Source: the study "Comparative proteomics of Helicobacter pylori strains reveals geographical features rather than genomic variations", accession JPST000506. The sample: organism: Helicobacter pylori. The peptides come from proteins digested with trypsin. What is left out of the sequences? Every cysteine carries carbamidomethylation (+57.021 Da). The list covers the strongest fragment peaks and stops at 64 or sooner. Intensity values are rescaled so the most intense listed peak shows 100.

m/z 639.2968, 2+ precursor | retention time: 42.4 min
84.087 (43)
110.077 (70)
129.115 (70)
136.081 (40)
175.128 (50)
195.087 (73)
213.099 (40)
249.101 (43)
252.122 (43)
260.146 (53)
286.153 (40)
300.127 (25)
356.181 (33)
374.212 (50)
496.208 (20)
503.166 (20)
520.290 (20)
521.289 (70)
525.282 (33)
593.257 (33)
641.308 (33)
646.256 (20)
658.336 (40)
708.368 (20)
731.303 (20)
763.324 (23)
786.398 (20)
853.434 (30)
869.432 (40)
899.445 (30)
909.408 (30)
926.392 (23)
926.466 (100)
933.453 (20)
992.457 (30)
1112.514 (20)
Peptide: TWGM[+15.9949]QHFAQR
Certainty: secure
Alternatives: none in contention
Modified residues: oxidation on M4; Elemental formula: C56H80N18O15S; Precursor error: +1.5 ppm; Species: Helicobacter pylori; Neutral mass: 1276.579 Da
Peak labels:
286.15	y2-NH3
374.21	y3
521.29	y4
641.31	y5-NH3
658.34	y5
786.40	y6
869.43	y7-CH4SO
933.45	y7